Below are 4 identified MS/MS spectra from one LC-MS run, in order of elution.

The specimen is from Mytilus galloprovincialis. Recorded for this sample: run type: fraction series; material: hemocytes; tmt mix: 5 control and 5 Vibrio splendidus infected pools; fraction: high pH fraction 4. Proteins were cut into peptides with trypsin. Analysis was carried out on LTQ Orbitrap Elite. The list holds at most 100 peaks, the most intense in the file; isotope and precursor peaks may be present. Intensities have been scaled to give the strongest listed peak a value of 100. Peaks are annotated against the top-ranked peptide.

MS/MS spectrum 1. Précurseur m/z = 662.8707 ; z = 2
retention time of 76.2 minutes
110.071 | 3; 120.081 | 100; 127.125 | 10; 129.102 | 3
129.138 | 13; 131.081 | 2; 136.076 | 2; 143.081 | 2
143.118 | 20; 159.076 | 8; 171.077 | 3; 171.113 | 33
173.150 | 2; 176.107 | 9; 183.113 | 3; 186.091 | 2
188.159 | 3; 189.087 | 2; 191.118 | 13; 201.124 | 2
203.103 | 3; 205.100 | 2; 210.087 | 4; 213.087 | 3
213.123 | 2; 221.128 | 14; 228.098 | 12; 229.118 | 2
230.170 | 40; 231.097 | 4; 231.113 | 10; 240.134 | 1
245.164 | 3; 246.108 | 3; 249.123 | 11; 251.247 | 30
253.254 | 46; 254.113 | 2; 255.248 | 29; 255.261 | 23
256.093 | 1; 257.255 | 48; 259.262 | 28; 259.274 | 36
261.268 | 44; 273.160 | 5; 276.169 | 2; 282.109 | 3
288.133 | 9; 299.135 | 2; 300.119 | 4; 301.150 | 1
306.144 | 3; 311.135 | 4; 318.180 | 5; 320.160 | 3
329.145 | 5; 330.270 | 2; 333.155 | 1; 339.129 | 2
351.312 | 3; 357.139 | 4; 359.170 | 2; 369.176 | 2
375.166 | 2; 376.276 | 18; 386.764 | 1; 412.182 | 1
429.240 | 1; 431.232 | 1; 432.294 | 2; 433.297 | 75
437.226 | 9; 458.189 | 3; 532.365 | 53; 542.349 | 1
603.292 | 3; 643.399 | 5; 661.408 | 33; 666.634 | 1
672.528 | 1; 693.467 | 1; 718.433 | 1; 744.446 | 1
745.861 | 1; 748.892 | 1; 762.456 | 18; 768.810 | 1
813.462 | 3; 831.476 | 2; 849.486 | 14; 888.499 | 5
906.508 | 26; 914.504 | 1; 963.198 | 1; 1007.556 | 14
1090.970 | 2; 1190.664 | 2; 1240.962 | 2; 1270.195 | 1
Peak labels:
* 376.28 = y1
* 433.30 = y2
* 532.37 = y3
* 762.46 = y5
* 849.49 = y6
* 906.51 = y7
* 1007.56 = y8
* 171.11 = b2
* 318.18 = b3
* 643.40 = y4-H2O
* 744.45 = y5-H2O
* 831.48 = y6-H2O
* 888.50 = y7-H2O
* 143.12 = a2
* 131.08 = int TG-CO
* 159.08 = int TG
* 171.08 = int ST-H2O
* 189.09 = int ST
* 201.12 = int EV-CO
* 203.10 = int TE-CO
* 213.09 = int TE-H2O
* 221.13 = int FT-CO
* 228.10 = int TGS-H2O
* 229.12 = int EV
* 231.10 = int TE
* 231.11 = int FT-H2O
* 246.11 = int TGS
* 249.12 = int FT
* 288.13 = int FTG-H2O
* 306.14 = int FTG
* 320.16 = int AFT
* 120.08 = imm. F
* 230.17 = tag ion
* 127.13 = reporter ion
* 129.14 = reporter ion
Candidate: VAFTGSTEVGK(tmt)
Confidence: almost certain
Monoisotopic mass: 1323.7237 Da
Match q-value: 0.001

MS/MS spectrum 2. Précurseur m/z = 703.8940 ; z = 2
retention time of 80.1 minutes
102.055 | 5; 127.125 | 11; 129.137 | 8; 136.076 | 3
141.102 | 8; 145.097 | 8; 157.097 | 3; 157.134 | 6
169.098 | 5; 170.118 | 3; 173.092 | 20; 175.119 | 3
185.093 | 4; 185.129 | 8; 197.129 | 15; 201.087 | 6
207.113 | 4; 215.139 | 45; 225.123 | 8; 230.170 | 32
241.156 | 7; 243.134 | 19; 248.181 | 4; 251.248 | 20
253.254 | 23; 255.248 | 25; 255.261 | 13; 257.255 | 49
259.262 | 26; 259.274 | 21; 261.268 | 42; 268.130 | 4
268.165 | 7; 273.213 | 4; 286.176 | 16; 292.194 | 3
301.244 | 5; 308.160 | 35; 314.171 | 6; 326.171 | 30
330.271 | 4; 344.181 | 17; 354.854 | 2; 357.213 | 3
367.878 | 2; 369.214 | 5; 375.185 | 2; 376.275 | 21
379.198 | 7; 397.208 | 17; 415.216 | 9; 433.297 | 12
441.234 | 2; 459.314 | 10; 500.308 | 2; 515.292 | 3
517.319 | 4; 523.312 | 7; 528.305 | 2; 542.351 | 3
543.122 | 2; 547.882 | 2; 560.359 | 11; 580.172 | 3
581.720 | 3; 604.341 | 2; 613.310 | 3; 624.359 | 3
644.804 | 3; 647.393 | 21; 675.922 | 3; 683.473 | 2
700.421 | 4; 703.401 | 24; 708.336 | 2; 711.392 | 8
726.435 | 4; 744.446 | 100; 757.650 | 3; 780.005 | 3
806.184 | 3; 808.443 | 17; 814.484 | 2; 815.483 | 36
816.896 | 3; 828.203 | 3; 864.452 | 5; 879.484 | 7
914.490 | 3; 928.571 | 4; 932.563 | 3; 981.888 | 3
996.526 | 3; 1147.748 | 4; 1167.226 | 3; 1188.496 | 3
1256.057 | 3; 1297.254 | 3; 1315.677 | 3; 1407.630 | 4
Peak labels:
* 376.28 = y1
* 523.31 = y2
* 624.36 = y3
* 711.39 = y4
* 808.44 = y5
* 879.48 = y6
* 243.13 = b2
* 344.18 = b3
* 415.22 = b4
* 528.31 = b5
* 459.31 = y2-CH4SO
* 560.36 = y3-CH4SO
* 647.39 = y4-CH4SO
* 744.45 = y5-CH4SO
* 815.48 = y6-CH4SO
* 928.57 = y7-CH4SO
* 225.12 = b2-H2O
* 326.17 = b3-H2O
* 397.21 = b4-H2O
* 102.06 = a1
* 215.14 = a2
* 500.31 = a5
* 268.17 = int ITA-H2O
* 286.18 = int ITA
* 357.21 = int TALA
* 369.21 = int LAPS
* 230.17 = tag ion
* 127.13 = reporter ion
* 129.14 = reporter ion
Candidate: EITALAPSTM(ox)K(tmt)
Confidence: almost certain
Monoisotopic mass: 1405.7690 Da
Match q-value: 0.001

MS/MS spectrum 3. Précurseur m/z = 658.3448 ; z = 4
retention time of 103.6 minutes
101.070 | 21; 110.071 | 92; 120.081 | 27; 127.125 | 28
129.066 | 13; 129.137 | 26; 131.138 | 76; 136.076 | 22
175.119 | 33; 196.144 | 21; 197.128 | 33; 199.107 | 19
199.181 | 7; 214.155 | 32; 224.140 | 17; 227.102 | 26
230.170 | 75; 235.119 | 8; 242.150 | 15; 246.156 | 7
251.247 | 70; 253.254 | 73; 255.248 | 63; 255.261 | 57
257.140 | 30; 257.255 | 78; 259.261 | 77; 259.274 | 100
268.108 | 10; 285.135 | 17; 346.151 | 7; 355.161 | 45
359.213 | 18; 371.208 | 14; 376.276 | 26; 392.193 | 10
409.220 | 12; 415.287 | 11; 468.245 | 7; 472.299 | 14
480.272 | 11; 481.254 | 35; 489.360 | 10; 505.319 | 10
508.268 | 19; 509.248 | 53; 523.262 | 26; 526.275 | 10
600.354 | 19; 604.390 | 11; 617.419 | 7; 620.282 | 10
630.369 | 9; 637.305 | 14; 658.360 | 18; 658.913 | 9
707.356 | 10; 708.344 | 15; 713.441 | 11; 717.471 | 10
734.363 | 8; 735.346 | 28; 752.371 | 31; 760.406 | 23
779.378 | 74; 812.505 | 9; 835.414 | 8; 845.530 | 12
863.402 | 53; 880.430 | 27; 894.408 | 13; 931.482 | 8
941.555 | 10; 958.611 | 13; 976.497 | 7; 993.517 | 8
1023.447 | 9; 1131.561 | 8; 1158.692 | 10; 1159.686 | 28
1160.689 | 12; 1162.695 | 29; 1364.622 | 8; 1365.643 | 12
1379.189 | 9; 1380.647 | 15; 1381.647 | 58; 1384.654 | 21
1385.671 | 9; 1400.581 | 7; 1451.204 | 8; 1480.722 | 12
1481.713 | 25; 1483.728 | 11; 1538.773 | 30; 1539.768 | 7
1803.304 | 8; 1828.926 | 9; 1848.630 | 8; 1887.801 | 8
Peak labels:
* 175.12 = y1
* 246.16 = y2
* 409.22 = y3
* 523.26 = y4
* 637.31 = y5
* 708.34 = y6
* 779.38 = y7
* 894.41 = y8
* 1023.45 = y9
* 1538.77 = y12
* 242.15 = b2
* 526.28 = b4
* 752.37 = b6
* 880.43 = b7
* 993.52 = b8
* 392.19 = y3-NH3
* 620.28 = y5-NH3
* 931.48 = y15-NH3++
* 224.14 = b2-H2O
* 371.21 = b3-H2O
* 508.27 = b4-H2O
* 509.25 = b4-NH3
* 734.36 = b6-H2O
* 735.35 = b6-NH3
* 863.40 = b7-NH3
* 976.50 = b8-NH3
* 101.07 = a1
* 214.16 = a2
* 355.16 = int PEQ
* 468.25 = int PEQL
* 110.07 = imm. H
* 120.08 = imm. F
* 136.08 = imm. Y
* 230.17 = tag ion
* 127.13 = reporter ion
* 129.14 = reporter ion
* 131.14 = reporter ion
* 1539.77 = y12 isotope
Candidate: QLFHPEQLVTGK(tmt)EDAANNYAR
Confidence: almost certain
Monoisotopic mass: 2629.3452 Da
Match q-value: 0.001

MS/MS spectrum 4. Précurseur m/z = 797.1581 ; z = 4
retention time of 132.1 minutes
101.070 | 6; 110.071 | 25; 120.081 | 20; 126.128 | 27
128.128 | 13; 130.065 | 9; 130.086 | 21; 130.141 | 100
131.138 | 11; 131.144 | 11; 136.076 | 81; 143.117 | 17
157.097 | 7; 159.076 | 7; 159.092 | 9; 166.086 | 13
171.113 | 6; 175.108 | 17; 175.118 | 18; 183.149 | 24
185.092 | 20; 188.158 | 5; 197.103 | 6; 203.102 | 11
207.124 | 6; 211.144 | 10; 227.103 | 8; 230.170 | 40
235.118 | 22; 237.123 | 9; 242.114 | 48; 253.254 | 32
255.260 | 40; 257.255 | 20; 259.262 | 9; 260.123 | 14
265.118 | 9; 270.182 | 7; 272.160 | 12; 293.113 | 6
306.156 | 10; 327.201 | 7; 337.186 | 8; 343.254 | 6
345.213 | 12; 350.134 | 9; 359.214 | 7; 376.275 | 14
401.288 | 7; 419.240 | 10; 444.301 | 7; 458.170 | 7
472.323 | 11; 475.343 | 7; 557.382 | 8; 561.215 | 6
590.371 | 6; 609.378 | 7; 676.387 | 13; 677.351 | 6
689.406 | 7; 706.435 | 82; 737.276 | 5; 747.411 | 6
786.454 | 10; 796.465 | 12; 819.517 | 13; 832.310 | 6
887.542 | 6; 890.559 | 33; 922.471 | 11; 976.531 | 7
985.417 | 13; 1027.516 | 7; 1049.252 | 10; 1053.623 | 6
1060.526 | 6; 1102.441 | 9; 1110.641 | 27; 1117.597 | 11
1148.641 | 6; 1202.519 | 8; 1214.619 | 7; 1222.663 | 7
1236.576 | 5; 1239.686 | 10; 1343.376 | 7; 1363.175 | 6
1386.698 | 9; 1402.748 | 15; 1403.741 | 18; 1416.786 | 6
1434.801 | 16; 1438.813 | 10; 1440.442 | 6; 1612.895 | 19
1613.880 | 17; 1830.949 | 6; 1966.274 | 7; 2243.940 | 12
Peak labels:
* 175.12 = y1
* 401.29 = y3
* 472.32 = y4
* 609.38 = y5
* 706.44 = y6
* 819.52 = y7
* 890.56 = y8
* 1053.62 = y9
* 1110.64 = y10
* 1239.69 = y11
* 1402.75 = y12
* 1612.90 = y14
* 203.10 = b2
* 260.12 = b3
* 689.41 = y6-NH3
* 345.21 = y6-NH3++
* 1222.66 = y11-NH3
* 185.09 = b2-H2O
* 242.11 = b3-H2O
* 175.11 = a2
* 270.18 = int GIV
* 272.16 = int TGI
* 306.16 = int PHA
* 350.13 = int YEG
* 419.24 = int ALPH
* 110.07 = imm. H
* 136.08 = imm. Y
* 126.13 = reporter ion
* 128.13 = reporter ion
* 130.14 = reporter ion
* 131.14 = reporter ion
* 131.14 = reporter ion
* 1403.74 = y12 isotope
Candidate: TTGIVM(ox)DSGDGVSHTVPIYEGYALPHAILR
Confidence: highly likely
Monoisotopic mass: 3184.5863 Da
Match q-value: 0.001
Source protein: Actin beta/gamma 1 (MGAL_10B046341, A0A8B6ERS1)